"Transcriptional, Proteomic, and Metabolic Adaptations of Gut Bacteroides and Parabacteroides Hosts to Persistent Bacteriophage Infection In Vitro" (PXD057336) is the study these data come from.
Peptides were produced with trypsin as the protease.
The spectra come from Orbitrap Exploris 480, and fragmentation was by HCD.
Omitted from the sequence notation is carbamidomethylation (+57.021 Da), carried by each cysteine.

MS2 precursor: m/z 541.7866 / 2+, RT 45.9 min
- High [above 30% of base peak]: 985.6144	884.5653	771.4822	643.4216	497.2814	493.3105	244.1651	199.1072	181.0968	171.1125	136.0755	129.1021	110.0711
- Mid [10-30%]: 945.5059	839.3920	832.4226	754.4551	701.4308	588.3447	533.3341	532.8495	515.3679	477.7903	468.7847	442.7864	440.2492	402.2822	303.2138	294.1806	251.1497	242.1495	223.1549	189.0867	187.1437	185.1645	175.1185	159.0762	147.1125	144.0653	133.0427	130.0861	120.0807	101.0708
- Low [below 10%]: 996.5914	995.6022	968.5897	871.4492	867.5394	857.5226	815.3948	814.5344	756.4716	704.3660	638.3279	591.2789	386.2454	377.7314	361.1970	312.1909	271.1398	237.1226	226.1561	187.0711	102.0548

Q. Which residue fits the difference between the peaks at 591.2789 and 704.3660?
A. The difference is 113.0871, which corresponds to leucine or isoleucine (L/I), residue mass 113.0841.

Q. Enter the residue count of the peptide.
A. The peptide is 9 residues long.

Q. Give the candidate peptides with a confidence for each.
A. HLQISMEPK (near certain, 99%)

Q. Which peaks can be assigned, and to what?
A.
m/z 110.0711: imm H
m/z 244.1651: y2
m/z 129.1021: y1-H2O
m/z 251.1497: b2
m/z 223.1549: a2
m/z 147.1125: y1
m/z 832.4226: y7
m/z 101.0708: imm Q
m/z 945.5059: y8
m/z 130.0861: y1-NH3
m/z 361.1970: b3-H2O
m/z 226.1561: y2-H2O
m/z 102.0548: imm E
m/z 591.2789: y5
m/z 704.3660: y6
m/z 815.3948: y7-NH3
Further peaks fit a co-eluting peptide: PTIQQLVRK (2+, m/z 541.84): b2 199.1072, y2 303.2138, b3 312.1909, y3 402.2822, b4 440.2492, y4 515.3679, y5 643.4216, y6 771.4822, y7 884.5653, y8 985.6144